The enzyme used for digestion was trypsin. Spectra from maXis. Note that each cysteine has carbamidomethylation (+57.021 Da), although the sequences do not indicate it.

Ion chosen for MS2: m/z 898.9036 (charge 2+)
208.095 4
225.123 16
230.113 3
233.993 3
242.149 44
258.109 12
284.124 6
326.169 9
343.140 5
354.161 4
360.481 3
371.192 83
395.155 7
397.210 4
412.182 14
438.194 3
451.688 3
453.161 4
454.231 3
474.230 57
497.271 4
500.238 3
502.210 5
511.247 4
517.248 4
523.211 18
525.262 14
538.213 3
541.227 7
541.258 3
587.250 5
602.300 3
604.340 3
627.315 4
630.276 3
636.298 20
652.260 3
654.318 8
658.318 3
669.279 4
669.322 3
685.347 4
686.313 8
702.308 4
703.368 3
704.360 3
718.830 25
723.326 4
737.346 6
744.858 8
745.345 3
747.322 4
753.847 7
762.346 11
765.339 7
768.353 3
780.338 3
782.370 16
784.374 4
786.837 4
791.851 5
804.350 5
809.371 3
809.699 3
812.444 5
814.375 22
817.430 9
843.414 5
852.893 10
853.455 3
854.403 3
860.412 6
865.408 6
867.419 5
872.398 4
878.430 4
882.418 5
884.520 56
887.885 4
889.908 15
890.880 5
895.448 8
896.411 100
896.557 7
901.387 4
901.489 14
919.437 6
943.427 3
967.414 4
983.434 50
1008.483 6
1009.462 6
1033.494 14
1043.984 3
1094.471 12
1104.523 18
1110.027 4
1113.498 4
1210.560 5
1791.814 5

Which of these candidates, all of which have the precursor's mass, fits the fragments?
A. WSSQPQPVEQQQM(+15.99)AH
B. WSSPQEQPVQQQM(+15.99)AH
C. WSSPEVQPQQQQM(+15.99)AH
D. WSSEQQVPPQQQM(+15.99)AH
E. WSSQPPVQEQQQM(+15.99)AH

The peptide is WSSPEVQPQQQQM(+15.99)AH (C). In terms of matched b and y ions, the counts are 4 for A, 4 for B, 8 for C, 5 for D and 5 for E.

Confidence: confident
Matched peaks: b3-H2O = 343.140, y4 = 502.210, b5 = 587.250, a6 = 658.318, b6 = 686.313, y12²⁺ = 718.830, y13²⁺ = 762.346, b7 = 814.375, y8-CH4SO = 919.437, y8 = 983.434, y9-NH3 = 1094.471, y10 = 1210.560